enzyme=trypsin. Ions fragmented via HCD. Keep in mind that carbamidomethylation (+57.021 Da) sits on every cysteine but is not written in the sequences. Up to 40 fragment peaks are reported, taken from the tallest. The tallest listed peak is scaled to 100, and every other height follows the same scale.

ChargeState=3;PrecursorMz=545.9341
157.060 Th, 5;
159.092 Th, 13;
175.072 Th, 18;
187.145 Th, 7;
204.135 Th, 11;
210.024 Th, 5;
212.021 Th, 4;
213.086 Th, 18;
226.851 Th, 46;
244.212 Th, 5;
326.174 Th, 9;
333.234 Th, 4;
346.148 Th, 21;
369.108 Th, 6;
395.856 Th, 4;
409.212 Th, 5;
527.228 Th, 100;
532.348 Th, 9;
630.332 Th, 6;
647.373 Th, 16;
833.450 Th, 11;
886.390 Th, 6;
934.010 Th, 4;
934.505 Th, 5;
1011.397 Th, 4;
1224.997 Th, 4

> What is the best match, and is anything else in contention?
1) SSSDPDLTWN[Deamidated]SLKGK: 99%

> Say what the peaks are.
  175.072 b2
  647.373 y6
  159.092 immonium W
  204.135 y2
  833.450 y7
  532.348 y5
  326.174 int(PDL)
  630.332 y11²⁺
  934.505 y8
  157.060 b2-H2O

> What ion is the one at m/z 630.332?
m/z 630.332 represents y11²⁺, namely the last 11 residues (PDLTWNSLKGK), charge 2+.

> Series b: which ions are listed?
b2.

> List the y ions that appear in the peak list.
y2, y5, y6, y7, y8 and y11.

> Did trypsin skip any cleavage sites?
1; cleavage was missed after K13.